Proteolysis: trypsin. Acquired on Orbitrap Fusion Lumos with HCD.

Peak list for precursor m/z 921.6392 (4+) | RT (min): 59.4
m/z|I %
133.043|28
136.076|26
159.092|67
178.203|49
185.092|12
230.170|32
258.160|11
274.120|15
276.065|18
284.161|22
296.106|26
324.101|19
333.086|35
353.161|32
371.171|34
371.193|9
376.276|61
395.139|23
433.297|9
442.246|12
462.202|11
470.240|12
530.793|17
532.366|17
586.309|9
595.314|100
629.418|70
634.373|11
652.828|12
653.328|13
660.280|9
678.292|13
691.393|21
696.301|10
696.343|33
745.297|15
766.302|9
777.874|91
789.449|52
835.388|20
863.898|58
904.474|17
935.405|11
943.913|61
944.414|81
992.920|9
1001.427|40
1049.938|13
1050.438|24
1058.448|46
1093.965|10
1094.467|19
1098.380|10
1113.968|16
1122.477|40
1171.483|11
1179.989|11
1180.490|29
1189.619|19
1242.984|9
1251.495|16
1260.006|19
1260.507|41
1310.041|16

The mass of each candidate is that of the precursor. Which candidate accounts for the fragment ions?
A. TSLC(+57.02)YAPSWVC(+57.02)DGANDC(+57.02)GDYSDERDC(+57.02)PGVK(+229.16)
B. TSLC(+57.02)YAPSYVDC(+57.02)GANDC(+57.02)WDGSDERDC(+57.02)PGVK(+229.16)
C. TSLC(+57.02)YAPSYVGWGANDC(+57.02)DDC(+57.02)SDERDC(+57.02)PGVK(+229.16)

Option: A; peptide: TSLC(+57.02)YAPSWVC(+57.02)DGANDC(+57.02)GDYSDERDC(+57.02)PGVK(+229.16). Count of matched b and y ions: 22 for A, 13 for B and 14 for C.

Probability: 0.99
Peak assignments:
133.043: C(cam) immonium
136.076: Y immonium
159.092: W immonium
185.092: int(PS)
230.170: whole tag
274.120: int(LC(+57.02))
276.065: int(C(+57.02)D)
284.161: b3-H2O
296.106: int(C(+57.02)Y-CO)
324.101: int(C(+57.02)Y)
333.086: int(C(+57.02)DG)
353.161: int(PSW-H2O)
371.171: int(PSW)
376.276: y1
395.139: int(C(+57.02)YA)
462.202: b4
470.240: int(PSWV)
530.793: y7++
532.366: y3
586.309: y8-H2O++
595.314: y8++
629.418: y4
652.828: y9++
653.328: y9++ 13C
678.292: b6-H2O
696.301: b6
696.343: y10++
745.297: int(PSWVC(+57.02)D)
777.874: y11++
789.449: y5
835.388: y12++
863.898: y13++
904.474: y6
943.913: y14++
944.414: y14++ 13C
992.920: y15-NH3++
1001.427: y15++
1049.938: y16-NH3++
1050.438: y16-NH3++ 13C
1058.448: y16++
1093.965: y17++
1094.467: y17++ 13C
1113.968: y18-NH3++
1122.477: y18++
1171.483: y19-NH3++
1179.989: y19++
1180.490: y19++ 13C
1189.619: y8
1251.495: y20-NH3++
1260.006: y20++
1260.507: y20++ 13C